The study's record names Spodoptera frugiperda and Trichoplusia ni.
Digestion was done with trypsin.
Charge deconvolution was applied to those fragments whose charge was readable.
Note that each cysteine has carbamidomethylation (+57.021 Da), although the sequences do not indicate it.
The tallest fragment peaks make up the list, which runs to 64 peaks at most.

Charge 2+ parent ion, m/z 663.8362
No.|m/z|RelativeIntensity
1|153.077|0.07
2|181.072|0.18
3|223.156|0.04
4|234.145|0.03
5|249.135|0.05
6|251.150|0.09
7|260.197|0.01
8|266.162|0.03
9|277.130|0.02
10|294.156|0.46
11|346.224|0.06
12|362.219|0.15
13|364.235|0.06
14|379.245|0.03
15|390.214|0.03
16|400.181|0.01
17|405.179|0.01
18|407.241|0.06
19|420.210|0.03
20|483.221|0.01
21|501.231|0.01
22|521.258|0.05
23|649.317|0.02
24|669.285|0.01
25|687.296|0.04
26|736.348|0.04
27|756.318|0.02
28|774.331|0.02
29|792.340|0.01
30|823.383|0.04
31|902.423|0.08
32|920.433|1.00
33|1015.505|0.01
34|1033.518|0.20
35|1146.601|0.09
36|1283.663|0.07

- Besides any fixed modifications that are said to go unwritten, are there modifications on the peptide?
  Yes, the peptide has carbamylation on the N-terminus.

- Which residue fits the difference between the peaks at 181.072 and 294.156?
  gap=113.084; residue=leucine or isoleucine (L/I); residue mass=113.084

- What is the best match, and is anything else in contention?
  [Carbamyl]-HLIPSSQTGESK
Posterior probability: 85%

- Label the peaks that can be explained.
  y2 (234.145); y4 (420.210); y5 (521.258); y6 (649.317); y7 (736.348); y8 (823.383); y9 (920.433); y10 (1033.518); y11 (1146.601); b1 (181.072); b2 (294.156); b3 (407.241); y9-H2O (902.423); y10-H2O (1015.505); a1 (153.077); a2 (266.162); a3 (379.245); internal PSSQ (400.181); internal PSSQT (501.231)

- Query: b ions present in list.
  b1, b2 and b3.

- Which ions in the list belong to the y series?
  y2, y4, y5, y6, y7, y8, y9, y10 and y11.

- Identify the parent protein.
  14-3-3 protein epsilon (LOC118274546, A0A2H1VA22, Spodoptera frugiperda), residues 110 to 121; it is shared, with other genes numbering 2.

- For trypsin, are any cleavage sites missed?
  None.